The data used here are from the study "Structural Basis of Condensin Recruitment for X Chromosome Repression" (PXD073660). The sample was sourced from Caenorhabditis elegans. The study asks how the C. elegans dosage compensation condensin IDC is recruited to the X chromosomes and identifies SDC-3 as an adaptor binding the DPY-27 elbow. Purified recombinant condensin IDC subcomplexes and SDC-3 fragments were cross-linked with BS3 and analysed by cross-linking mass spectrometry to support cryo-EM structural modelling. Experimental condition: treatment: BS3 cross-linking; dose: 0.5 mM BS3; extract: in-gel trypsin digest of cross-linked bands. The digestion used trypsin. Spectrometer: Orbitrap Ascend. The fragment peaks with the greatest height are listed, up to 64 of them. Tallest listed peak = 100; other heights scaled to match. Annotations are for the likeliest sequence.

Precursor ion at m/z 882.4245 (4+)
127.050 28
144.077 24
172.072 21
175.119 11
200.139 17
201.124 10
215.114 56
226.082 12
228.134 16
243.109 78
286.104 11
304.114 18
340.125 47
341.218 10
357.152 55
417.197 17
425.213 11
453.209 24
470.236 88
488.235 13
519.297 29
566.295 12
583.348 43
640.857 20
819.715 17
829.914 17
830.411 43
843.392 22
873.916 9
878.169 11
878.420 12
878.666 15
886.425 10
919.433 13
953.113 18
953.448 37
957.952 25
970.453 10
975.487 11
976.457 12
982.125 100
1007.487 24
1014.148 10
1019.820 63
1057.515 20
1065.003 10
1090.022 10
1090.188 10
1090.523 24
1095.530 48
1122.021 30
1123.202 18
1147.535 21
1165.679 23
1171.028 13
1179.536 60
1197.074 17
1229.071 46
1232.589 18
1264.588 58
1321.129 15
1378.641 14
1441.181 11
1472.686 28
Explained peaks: 175.119 -> y1 +R, 519.297 -> y10 2+, 1165.679 -> y11 +K, 583.348 -> y11 2+, 640.857 -> y12 2+ +D, 957.952 -> y17 2+, 1007.487 -> y18 2+ +V, 1065.003 -> y19 2+ +D, 1122.021 -> y20 2+ +N, 1179.536 -> y21 2+ +D, 1229.071 -> y22 2+ +V, 819.715 -> y22 3+, 1264.588 -> y23 2+ +A, 843.392 -> y23 3+, 1321.129 -> y24 2+ +I, 1378.641 -> y25 2+ +D, 919.433 -> y25 3+, 953.113 -> y26 3+ +T, 1472.686 -> y27 2+ +S, 982.125 -> y27 3+, 1019.820 -> y28 3+ +I, 1057.515 -> y29 3+ +L, 1095.530 -> y30 3+ +N, 172.072 -> b1 +(cam)-N, 243.109 -> b2 +A, 357.152 -> b3 +N, 470.236 -> b4 +L, 886.425 -> b8, 975.487 -> y18-CH4SO 2+, 1090.022 -> y20-CH4SO 2+, 1147.535 -> y21-CH4SO 2+, 1171.028 -> y21-NH3 2+, 1197.074 -> y22-CH4SO 2+, 1232.589 -> y23-CH4SO 2+, 226.082 -> b2-NH3, 340.125 -> b3-NH3, 453.209 -> b4-NH3, 566.295 -> b5-NH3, 144.077 -> a1, 215.114 -> a2, 878.169 -> parent-NH3 4+, 200.139 -> internal NL-CO, 201.124 -> internal IS, 228.134 -> internal NL, 286.104 -> internal STD-H2O, 304.114 -> internal STD, 341.218 -> internal NLI, 417.197 -> internal ISTD, 878.420 -> parent-NH3 4+ isotope, 878.666 -> parent-NH3 4+ 2nd isotope, 953.448 -> y26 3+ isotope, 1090.523 -> y20-CH4SO 2+ isotope
Hits:
1. (cam)-NANLISTDIAVDNDVNM(ox)EEDDKPGPSRPATVR (40%)
Observed mass: 3525.669 Da